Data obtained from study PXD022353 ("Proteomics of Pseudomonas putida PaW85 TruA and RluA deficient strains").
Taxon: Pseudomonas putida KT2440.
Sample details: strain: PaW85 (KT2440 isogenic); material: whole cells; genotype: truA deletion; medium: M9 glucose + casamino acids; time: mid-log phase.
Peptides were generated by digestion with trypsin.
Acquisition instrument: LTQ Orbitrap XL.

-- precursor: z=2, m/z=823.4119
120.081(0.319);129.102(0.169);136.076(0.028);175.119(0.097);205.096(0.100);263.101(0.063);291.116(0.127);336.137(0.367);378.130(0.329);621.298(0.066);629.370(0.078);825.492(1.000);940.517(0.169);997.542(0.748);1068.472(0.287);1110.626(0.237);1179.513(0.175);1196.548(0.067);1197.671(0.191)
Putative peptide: FDDASLGDPVAAQLAR, probability 99%
Monoisotopic mass: 1644.8107 Da | Matched intensity: 70% | Backbone bonds with an ion: 9 of 15 | Species: Pseudomonas putida
Ion assignments:
120.081 → immonium F
175.119 → y1
263.101 → b2
378.130 → b3
629.370 → y6
825.492 → y8
940.517 → y9
997.542 → y10
1110.626 → y11
1197.671 → y12